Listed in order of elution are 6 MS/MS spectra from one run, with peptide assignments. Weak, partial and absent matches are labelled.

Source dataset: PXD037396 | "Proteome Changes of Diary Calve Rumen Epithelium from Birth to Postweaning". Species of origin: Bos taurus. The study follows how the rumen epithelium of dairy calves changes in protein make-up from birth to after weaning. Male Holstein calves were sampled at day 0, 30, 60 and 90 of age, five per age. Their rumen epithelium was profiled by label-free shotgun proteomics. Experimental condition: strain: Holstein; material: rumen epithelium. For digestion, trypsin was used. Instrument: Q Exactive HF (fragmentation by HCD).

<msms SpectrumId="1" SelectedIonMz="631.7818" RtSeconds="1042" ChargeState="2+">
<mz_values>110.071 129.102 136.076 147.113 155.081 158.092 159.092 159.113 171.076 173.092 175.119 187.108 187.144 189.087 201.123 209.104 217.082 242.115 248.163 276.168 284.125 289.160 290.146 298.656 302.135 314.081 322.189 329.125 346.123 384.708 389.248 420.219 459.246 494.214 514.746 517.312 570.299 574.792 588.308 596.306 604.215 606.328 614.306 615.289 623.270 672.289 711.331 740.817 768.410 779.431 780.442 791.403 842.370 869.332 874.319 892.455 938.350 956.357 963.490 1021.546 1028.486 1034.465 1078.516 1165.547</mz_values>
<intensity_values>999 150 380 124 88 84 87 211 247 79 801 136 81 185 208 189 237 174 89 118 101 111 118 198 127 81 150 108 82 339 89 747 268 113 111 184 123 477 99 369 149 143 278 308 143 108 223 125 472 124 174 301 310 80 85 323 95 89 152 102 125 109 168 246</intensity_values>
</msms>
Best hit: C(+39.99)STYHNQLTR
Match probability: 70%
Annotated peaks:
110.071 imm H
175.119 y1
768.410 y6
136.076 imm Y
384.708 y6++
517.312 y4
623.270 parent-NH3++
276.168 y2
389.248 y3
874.319 b7
158.092 y1-NH3
314.081 b3-H2O

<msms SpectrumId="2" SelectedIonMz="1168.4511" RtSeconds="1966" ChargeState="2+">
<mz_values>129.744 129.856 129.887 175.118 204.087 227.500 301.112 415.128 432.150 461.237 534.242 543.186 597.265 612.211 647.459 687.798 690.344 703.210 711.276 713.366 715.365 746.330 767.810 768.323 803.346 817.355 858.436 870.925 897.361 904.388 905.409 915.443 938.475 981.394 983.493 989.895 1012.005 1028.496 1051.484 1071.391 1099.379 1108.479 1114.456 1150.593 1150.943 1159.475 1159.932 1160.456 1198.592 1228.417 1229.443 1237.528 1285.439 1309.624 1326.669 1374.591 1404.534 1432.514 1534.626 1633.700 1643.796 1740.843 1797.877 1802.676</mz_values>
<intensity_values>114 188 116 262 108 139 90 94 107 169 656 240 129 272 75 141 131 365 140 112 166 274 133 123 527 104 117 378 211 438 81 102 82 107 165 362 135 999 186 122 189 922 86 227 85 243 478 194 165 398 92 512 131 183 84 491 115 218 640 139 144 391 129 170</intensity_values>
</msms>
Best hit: C(+57.02)VDGQ(-17.03)C(+57.02)VC(+57.02)HEGFTGPDC(+57.02)AQR
Match probability: 70%
Annotated peaks:
1108.479 y10
534.242 y4
1534.626 y13
803.346 y7
1237.528 y11
1374.591 y12
1159.932 parent-NH3++
904.388 y8
1228.417 b10
703.210 b6
746.330 y6
175.118 y1
543.186 b5
1432.514 b12
897.361 y15++
1099.379 b9
1802.676 b16
687.798 y12++
1633.700 y14
767.810 y13++
1285.439 b11
981.394 y17++
432.150 b4
817.355 y14++

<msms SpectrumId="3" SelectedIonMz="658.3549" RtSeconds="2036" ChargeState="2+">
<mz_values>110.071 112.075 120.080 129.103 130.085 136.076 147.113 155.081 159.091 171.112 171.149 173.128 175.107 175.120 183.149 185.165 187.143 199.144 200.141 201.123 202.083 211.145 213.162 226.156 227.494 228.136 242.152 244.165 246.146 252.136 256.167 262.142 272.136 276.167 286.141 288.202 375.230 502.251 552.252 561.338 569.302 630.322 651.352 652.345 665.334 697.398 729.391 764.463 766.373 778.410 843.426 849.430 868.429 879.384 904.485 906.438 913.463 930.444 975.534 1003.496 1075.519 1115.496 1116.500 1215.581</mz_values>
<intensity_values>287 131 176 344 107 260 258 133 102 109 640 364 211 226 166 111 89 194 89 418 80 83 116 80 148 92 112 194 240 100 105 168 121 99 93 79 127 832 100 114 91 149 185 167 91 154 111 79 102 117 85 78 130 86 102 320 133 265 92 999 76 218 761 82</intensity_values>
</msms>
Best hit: SNNHVLIYLDK
Match probability: 85%
Annotated peaks:
129.103 y1-H2O
110.071 imm H
136.076 imm Y
147.113 y1
262.142 y2
375.230 y3
778.410 b7
130.085 y1-NH3
552.252 b5
665.334 b6
202.083 b2
764.463 y6

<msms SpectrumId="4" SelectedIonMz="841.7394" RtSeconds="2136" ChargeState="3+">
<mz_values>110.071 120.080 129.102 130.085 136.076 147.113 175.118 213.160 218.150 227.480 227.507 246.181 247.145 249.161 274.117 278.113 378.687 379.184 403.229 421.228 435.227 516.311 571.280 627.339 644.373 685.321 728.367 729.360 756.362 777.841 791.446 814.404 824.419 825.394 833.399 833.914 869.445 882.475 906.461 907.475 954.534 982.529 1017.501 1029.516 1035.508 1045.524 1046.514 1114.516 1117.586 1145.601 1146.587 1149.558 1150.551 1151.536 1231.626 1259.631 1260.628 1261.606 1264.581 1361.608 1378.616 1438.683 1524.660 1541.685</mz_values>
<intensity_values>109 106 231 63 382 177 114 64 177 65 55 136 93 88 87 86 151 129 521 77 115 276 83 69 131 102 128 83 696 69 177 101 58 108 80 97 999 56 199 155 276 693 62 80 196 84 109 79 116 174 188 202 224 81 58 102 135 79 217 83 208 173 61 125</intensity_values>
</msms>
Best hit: TSRPENAIIYNNN(+0.98)EDFQIGQAK
Match probability: 55%
Competing matches: TSRPENAIIYNN(+0.98)NEDFQIGQAK (40%)
The doubt is over which residue is modified.
Annotated peaks for the first candidate:
869.445 b8
756.362 b7
982.529 b9
403.229 y4
136.076 imm Y
516.311 y5
954.534 a9
129.102 y1-H2O
1150.551 y10
1264.581 y11
1378.616 y12
906.461 y8
1035.508 y9
218.150 y2
791.446 y7
147.113 y1
1145.601 b10
378.687 b7++
1260.628 b11 isotope
644.373 y6
728.367 a7
1541.685 y13
435.227 b8++
120.080 imm F
1259.631 b11
685.321 b6
278.113 int. YN
571.280 b5
1361.608 y12-NH3
627.339 y6-NH3
130.085 y1-NH3
1017.501 y9-H2O
1524.660 y13-NH3

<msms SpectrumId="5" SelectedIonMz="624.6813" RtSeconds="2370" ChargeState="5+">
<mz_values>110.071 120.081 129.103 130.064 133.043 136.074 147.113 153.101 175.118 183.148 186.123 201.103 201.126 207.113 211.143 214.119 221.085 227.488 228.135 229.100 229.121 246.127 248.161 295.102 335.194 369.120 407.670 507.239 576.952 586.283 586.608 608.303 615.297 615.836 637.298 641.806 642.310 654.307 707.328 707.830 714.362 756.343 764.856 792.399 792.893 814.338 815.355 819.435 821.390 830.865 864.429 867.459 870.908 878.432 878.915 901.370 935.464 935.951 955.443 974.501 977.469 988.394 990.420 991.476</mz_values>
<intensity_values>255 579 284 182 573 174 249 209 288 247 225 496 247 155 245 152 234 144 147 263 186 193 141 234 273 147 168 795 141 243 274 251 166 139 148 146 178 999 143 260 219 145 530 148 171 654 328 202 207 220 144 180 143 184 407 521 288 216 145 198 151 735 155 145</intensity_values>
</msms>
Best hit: LPMPNLKDELHHSGWNTC(+57.02)SSC(+57.02)FGDSTK via the M+1 peak
Match probability: 70%
Competing matches: LPMPNLKDELHHSGWN(+0.98)TC(+57.02)SSC(+57.02)FGDSTK (15%)
Annotated peaks for the first candidate:
654.307 y6
507.239 y5
988.394 y9
814.338 y7
120.081 imm F
133.043 imm C(cam)
901.370 y8
935.464 b16++
129.103 y1-H2O
335.194 y3
110.071 imm H
147.113 y1
183.148 a2
211.143 b2
878.432 b15++
407.670 y7++
977.469 b17-NH3++
248.161 y2

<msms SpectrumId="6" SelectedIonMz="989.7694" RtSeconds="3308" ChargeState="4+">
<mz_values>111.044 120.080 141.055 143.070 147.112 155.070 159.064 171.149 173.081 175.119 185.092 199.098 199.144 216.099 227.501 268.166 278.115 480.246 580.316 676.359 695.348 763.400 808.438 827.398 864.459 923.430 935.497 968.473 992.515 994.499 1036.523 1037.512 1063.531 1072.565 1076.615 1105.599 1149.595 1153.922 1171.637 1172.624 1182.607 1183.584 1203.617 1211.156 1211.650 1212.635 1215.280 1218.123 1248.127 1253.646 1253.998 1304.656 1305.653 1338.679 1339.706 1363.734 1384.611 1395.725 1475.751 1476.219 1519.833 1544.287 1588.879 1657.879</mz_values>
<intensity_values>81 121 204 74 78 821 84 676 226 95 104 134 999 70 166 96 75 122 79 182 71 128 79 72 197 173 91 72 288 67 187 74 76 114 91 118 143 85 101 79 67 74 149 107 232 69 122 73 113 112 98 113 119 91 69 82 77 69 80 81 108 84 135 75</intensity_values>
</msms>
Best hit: VVLPSPLYHC(+57.02)LGSVGGTMVSLMHGVTLILC(+57.02)SPVFEGK via the M+1 peak
Match probability: 90%
Annotated peaks:
199.144 b2
171.149 a2
1036.523 y9
676.359 y6
923.430 y8
1149.595 y10
763.400 y7
480.246 y4
1215.280 y34+++
120.080 imm F
1519.833 y14
1338.679 y26++
1153.922 y32+++
1363.734 y12
147.112 y1
695.348 int. PSPLYH
216.099 int. GGT